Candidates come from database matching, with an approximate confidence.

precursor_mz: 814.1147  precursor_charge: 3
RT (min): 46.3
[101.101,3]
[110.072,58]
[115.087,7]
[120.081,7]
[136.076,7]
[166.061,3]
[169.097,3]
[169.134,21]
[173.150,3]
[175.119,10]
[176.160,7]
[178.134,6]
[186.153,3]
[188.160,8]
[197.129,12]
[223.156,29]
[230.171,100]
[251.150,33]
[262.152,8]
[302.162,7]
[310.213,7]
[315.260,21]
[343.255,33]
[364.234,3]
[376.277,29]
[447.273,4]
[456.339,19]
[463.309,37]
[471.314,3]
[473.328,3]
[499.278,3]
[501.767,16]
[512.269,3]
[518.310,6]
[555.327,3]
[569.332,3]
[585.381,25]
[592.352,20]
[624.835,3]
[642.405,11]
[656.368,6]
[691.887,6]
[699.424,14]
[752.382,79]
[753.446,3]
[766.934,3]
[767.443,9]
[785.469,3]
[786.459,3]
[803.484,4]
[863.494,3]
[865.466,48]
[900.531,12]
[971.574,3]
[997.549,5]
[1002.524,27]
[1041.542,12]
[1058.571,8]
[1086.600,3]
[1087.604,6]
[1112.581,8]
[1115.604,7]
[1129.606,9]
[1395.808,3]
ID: [TMT6plex]-ILEGGSR[Deamidated]DAPVLHIC[Carbamidomethyl]ESK[TMT6plex] [0.90]
PTMs: a TMT 6/10/11-plex tag on the N-terminus, citrullination on R7, carbamidomethylation on C15 and a TMT 6/10/11-plex tag on K18; Molecular formula: C100[13C]8H180N26[15N]2O33S; Calculated mass: 2439.3197 Da; Share of listed intensity explained: 81%; Cleavages seen: 15 of 17; Taxon: Mus musculus; Order not fixed by the main ion series: R7-D8, P10-V11
Fragment ions:
  230.171 intact tag
  752.382 y4
  110.072 H immonium
  865.466 y5
  463.309 y2
  343.255 b1
  251.150 internal LH
  376.277 y1
  223.156 y2-H2O^2+
  1002.524 y6
  585.381 b3
  169.134 internal PV-CO
  315.260 a1
  592.352 y3
  456.339 b2
  501.767 y6^2+
  699.424 b5
  1041.542 b8-NH3
  197.129 internal PV
  642.405 b4
  1129.606 b9
  1058.571 b8
  1112.581 b9-NH3
  1115.604 y7
  310.213 internal PVL
  691.887 y10^2+
  656.368 y9^2+
  447.273 internal PVLH
  169.097 internal AP
  364.234 internal LHI
  786.459 b6

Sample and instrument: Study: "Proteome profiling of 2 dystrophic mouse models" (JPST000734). Species sampled: Mus musculus. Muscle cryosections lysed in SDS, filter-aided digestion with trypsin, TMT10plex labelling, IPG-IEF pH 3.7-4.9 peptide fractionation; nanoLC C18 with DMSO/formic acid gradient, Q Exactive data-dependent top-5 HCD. Experimental condition: strain: C57BL/6 background; material: tibialis anterior muscle; health: mixed: healthy and Duchenne muscular dystrophy models; time: 80 weeks of age; multiplexed genotypes: wild type, mdx, mdx52 (3 mice each); fraction: IEF fraction 56. Protease for the digest: trypsin. Instrument = Q Exactive; fragmentation = HCD.